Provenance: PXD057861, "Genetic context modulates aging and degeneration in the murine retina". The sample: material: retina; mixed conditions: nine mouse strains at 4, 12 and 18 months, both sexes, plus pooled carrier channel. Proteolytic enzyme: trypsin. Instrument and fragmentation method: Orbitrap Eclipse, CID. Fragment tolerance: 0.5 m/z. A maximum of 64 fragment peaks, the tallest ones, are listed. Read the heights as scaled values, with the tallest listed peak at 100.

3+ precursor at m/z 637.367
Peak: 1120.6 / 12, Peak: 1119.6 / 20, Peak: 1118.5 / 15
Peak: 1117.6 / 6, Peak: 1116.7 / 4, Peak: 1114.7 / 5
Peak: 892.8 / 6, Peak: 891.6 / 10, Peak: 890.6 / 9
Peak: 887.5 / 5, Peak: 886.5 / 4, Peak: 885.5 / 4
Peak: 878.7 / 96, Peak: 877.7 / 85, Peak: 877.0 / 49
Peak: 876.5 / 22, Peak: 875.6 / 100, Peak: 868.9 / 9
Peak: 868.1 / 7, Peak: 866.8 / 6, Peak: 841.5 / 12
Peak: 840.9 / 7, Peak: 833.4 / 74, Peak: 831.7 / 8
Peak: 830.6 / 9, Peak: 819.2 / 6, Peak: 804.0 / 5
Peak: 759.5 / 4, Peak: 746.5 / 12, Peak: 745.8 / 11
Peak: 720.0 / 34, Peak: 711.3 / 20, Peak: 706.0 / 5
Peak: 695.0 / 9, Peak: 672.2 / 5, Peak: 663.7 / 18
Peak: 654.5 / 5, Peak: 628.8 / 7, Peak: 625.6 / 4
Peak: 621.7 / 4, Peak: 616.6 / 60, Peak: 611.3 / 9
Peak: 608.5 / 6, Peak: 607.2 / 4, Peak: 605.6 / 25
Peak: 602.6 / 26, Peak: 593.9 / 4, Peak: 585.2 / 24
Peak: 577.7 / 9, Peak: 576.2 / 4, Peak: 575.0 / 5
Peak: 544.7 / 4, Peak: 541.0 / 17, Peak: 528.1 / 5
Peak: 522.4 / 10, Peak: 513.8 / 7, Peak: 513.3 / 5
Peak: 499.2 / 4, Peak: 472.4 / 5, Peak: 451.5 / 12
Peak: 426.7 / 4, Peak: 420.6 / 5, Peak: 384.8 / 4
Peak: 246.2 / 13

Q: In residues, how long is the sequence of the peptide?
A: Length: 12 residues.

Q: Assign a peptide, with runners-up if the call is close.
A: (tmtpro)-DK(tmtpro)VEASSLPEAR - very high, 99%

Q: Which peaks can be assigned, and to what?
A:
246.2: y2
541.0: b4++
585.2: y5
663.7: b7++
672.2: y6
711.3: b8-H2O++ or b8-NH3++
720.0: b8++
745.8: y11++
830.6: y8
833.4: b10++
868.9: b11++